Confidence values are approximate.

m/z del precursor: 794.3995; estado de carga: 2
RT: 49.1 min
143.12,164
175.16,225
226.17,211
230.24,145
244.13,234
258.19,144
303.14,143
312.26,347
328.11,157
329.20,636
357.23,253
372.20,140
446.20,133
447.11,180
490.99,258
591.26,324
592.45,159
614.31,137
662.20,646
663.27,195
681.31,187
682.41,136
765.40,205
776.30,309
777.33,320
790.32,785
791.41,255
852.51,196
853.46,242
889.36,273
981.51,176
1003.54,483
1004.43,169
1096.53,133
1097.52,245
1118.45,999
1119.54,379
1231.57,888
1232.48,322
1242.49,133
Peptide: VSGIIDNVQAC(cam)QQR
Probability correct: 99%
PTMs: carbamidomethylation on C11
Calculated mass: 1586.7835 Da
Precursor mass error: +0.6 ppm
Protein: Caveolae-associated protein 4b (cavin4b, Q5PQY9)
Species: Danio rerio
Residues the ladder does not order: V1-G3, C11-Q12
Interpreted peaks: 175.16: y1, 226.17: b3-H2O, 244.13: b3, 303.14: y2, 329.20: a4, 357.23: b4, 591.26: y4, 592.45: y4 iso1, 662.20: y5, 663.27: y5 iso1, 681.31: b7-H2O, 790.32: y6, 791.41: y6 iso1, 889.36: y7, 1003.54: y8, 1004.43: y8 iso1, 1118.45: y9, 1119.54: y9 iso1, 1231.57: y10, 1232.48: y10 iso1

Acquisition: Source organism: Danio rerio. The study characterises extracellular vesicles (exosomes) in zebrafish using CD63-pHluorin as a marker. EVs from cultured zebrafish fibroblasts were profiled first. Then EVs from dissociated 3 dpf embryos expressing CD63-pHluorin in the yolk syncytial layer were enriched by GFP-trap and compared with a background pull-down from non-expressing control embryos. Sample conditions: material: extracellular vesicles. The proteins had been digested by trypsin. The measurements used LTQ Orbitrap as the mass spectrometer and HCD for fragmentation. The fragment scans are low resolution (about ±0.5 m/z).